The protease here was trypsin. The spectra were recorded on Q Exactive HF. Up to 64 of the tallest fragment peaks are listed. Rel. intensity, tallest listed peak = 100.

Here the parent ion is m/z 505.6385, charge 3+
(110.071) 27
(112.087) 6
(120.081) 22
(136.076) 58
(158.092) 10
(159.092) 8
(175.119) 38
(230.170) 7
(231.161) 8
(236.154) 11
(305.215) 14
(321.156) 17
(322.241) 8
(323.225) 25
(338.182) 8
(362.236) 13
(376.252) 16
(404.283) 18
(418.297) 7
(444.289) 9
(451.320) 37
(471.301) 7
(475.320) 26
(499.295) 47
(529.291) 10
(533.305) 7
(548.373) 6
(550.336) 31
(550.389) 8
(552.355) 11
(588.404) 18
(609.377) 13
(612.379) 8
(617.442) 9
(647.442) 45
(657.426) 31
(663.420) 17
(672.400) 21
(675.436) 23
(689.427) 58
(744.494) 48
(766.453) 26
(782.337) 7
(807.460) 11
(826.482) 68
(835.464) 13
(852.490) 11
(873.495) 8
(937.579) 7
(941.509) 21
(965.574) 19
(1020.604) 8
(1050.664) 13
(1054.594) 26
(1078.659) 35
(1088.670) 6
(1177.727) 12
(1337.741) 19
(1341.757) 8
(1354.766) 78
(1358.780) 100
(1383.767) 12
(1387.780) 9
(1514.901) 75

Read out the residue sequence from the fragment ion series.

With m/z 505.6385 and charge 3+, the precursor has a neutral mass of 1513.894 Da.

With water plus a proton (19.018) as the starting point, the y ladder from the C-terminus reads:
y1 175.119: +156.101 = R
y2 338.182: +163.063 = Y
y4 550.336: +212.154 = maybe L/I + V; order not shown
y5 663.420: +113.084 = L/I
y6 826.482: +163.062 = Y
y7 941.509: +115.027 = D
y8 1054.594: +113.085 = L/I
The last y ion falls 460.31 short of MH+, which corresponds to R with the terminal +304.21

b series from the N-terminal end, starting value H+ (1.007):
b? 689.427: +688.420 = a stretch of undetermined residues
b? 852.490: +163.063 = Y
b? 965.574: +113.084 = L/I
b? 1078.659: +113.085 = L/I
b? 1177.727: +99.068 = V
Subtract the last b ion from the whole peptide (MH+, less water): 319.16 = maybe R + Y; order not shown

Match: (tmtpro)-RIDYILVYR, calculated mass 1513.894 Da. The mass differences alone cannot distinguish L from I.

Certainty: 0.99
Marked peaks:
| m/z | ion |
|---|---|
| 1514.901 | precursor |
| 826.482 | y6 |
| 136.076 | Y immonium |
| 689.427 | b3 |
| 175.119 | y1 |
| 1078.659 | b6 |
| 550.336 | y4 |
| 1054.594 | y8 |
| 941.509 | y7 |
| 672.400 | b3-NH3 |
| 965.574 | b5 |
| 321.156 | y2-NH3 |
| 663.420 | y5 |
| 305.215 | cleaved tag |
| 835.464 | b4-NH3 |
| 1050.664 | a6 |
| 1177.727 | b7 |
| 852.490 | b4 |
| 158.092 | y1-NH3 |
| 231.161 | b1++ |
| 338.182 | y2 |
| 937.579 | a5 |
| 533.305 | y4-NH3 |
| 112.087 | R-NH3 immonium |